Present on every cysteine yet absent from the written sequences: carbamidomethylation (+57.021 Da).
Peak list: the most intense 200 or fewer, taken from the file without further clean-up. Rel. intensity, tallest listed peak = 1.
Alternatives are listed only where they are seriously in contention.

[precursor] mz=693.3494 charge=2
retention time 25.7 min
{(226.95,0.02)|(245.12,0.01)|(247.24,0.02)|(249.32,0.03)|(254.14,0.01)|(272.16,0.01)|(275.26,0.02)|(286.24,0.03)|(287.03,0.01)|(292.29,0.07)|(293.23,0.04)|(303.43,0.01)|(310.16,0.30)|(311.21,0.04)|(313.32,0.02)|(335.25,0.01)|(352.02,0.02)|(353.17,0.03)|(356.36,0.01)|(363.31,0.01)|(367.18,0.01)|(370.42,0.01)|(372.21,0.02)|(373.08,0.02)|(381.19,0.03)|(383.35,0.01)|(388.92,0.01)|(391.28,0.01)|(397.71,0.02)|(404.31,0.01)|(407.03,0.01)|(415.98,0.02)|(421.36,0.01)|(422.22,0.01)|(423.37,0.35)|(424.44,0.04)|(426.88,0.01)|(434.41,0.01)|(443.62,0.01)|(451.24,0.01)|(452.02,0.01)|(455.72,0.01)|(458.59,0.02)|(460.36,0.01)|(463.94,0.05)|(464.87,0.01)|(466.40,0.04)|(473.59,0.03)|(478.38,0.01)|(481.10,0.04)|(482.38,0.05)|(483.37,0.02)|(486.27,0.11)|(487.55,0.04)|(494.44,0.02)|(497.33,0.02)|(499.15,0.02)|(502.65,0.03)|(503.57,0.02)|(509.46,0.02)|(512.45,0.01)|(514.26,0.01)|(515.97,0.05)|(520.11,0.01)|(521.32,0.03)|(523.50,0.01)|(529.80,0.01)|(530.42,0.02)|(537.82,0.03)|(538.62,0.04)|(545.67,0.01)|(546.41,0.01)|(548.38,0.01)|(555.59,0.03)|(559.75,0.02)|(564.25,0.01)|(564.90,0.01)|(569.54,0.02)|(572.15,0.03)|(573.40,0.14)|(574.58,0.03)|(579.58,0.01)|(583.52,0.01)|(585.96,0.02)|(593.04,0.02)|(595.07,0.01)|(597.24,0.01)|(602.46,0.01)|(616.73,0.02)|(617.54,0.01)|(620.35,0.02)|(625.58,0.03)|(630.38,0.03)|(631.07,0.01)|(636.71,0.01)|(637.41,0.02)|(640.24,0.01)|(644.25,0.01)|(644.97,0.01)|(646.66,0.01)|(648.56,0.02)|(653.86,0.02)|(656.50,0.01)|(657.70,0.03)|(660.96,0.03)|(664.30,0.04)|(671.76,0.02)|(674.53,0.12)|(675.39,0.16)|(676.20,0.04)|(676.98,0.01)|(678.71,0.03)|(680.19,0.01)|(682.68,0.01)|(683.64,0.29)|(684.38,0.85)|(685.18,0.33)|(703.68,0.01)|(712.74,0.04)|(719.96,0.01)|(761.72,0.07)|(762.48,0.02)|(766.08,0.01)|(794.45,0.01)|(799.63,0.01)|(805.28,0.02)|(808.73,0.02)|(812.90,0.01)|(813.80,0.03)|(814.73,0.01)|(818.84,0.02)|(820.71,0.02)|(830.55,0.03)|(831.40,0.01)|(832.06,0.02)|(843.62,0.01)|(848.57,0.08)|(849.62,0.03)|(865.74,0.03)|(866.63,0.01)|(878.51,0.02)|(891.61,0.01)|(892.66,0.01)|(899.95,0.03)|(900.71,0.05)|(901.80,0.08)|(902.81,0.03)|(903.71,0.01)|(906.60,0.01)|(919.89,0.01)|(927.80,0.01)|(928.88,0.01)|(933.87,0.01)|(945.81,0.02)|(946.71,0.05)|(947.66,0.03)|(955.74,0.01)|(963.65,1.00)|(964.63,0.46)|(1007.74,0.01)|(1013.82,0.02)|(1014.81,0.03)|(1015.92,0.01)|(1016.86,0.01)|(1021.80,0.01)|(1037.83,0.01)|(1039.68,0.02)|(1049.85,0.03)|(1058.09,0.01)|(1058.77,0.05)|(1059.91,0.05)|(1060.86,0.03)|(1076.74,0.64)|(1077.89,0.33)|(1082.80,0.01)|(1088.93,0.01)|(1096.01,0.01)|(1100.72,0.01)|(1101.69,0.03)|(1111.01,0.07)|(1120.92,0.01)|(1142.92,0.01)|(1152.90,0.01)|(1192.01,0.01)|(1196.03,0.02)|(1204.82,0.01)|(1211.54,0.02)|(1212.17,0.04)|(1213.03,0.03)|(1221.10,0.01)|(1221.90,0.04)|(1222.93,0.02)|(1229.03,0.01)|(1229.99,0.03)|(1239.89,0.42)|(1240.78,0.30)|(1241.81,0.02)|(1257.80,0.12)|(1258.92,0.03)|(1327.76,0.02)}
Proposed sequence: RESLSTSSDLYK
Assignment confidence: confident, 99%
Elemental formula: C58H96N16O23
Theoretical neutral mass: 1384.6834 Da
Error: +0.6 ppm
Cleavages seen: 10 of 11
From protein: Pumilio homolog 2 (PUM2, Q8TB72)
Protein's organism: Homo sapiens
Annotation: 310.16 (y2), 423.37 (y3), 538.62 (y4), 625.58 (y5), 900.71 (y8), 1013.82 (y9), 286.24 (b2), 486.27 (b4), 573.40 (b5), 674.53 (b6), 761.72 (b7), 848.57 (b8), 963.65 (b9), 1076.74 (b10), 1239.89 (b11), 292.29 (y2-H2O), 555.59 (b5-H2O), 830.55 (b8-H2O), 946.71 (b9-NH3), 1058.77 (b10-H2O), 684.38 (parent-H2O++), 424.44 (y3 iso1), 574.58 (b5 iso1), 831.40 (b8-H2O iso1), 849.62 (b8 iso1), 947.66 (b9-NH3 iso1), 964.63 (b9 iso1), 1077.89 (b10 iso1), 1240.78 (b11 iso1)

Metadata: Source species: Homo sapiens. The enzyme used for digestion was trypsin. Spectra from LTQ Orbitrap XL. Fragment m/z values are accurate only to about 0.5.